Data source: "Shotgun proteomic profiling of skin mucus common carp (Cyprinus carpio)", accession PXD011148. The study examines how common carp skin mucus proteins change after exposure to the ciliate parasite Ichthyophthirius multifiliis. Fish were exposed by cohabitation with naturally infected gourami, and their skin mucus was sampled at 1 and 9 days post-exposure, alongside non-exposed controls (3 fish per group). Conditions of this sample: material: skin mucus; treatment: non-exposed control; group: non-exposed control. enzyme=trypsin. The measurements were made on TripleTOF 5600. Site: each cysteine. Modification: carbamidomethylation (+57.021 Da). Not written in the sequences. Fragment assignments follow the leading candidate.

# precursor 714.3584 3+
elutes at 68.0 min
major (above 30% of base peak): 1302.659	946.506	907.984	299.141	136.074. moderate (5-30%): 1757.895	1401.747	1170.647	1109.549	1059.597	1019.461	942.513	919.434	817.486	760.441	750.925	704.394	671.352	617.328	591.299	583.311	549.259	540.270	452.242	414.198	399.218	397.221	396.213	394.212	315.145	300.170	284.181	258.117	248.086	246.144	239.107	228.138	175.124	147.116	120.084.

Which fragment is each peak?
136.07 Y immonium, 299.14 a2, 591.30 y4, 704.39 y5, 750.93 y12++, 817.49 y6, 907.98 y16++, 946.51 y7, 1059.60 y8, 1170.65 y9-NH3, 1302.66 y10, 1401.75 y11, 1757.90 y15

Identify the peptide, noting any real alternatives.
#1 YYGGAEVVDQIELLCQKR	near certain

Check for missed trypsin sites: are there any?
1, after K17.

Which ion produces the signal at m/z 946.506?
Identity of m/z 946.506: y7 - the last 7 residues (ELLCQKR), charge 1+.